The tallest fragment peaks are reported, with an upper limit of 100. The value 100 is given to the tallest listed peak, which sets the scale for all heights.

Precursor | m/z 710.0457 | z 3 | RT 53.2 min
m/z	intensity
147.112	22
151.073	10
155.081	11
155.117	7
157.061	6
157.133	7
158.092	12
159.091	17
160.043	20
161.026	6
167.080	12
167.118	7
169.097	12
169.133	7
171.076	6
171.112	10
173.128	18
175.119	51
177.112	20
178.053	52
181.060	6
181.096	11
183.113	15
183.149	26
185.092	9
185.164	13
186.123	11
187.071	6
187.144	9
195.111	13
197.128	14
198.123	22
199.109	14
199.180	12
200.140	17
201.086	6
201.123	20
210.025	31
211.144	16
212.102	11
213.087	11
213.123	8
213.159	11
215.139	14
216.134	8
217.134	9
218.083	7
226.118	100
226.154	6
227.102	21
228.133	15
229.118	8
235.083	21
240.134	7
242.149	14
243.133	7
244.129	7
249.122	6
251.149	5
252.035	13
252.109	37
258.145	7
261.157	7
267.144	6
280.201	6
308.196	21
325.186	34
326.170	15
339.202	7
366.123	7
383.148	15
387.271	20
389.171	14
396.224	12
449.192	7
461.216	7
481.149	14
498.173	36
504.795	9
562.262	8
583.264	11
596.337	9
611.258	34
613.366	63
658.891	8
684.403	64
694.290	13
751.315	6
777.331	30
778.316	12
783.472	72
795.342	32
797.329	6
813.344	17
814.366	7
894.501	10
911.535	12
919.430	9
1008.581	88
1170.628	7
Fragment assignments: y(1) (175.119), y(3) (387.271), y(5) (613.366), y(6) (684.403), y(7) (783.472), y(8) (911.535), y(9) (1008.581), y(9)++ (504.795), b(2) (252.109), b(3) (383.148), b(4) (498.173), b(5) (611.258), y(1)-NH3 (158.092), y(5)-NH3 (596.337), y(8)-NH3 (894.501), b(2)-NH3 (235.083), b(3)-NH3 (366.123), b(4)-NH3 (481.149), b(6)-H2O (694.290), b(7)-H2O (795.342), a(5) (583.264), internal-PPL (308.196), internal-PQV (325.186), internal-PEV (326.170), internal-LPQ (339.202), internal-PQVA (396.224)
Candidate: NHMDITTPPLPQVAPEVLR 99%
Molecular formula: C94H154N26O28S | Calculated monoisotopic mass: 2127.1147 Da | Matched intensity: 42% | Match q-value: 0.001 | Precursor neutral mass: 2127.115 Da | Stretches of unproven order: N1-H2, T6-L10, P15-E16, V17-L18

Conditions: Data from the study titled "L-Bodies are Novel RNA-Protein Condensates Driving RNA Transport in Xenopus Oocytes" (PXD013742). The sample comes from Xenopus laevis. Experimental condition: material: oocyte lysate, cross-linked, size-exclusion void-volume fractions; time: stage II oocyte. Enzymatic digestion was performed using trypsin. The mass spectrometer was Q Exactive.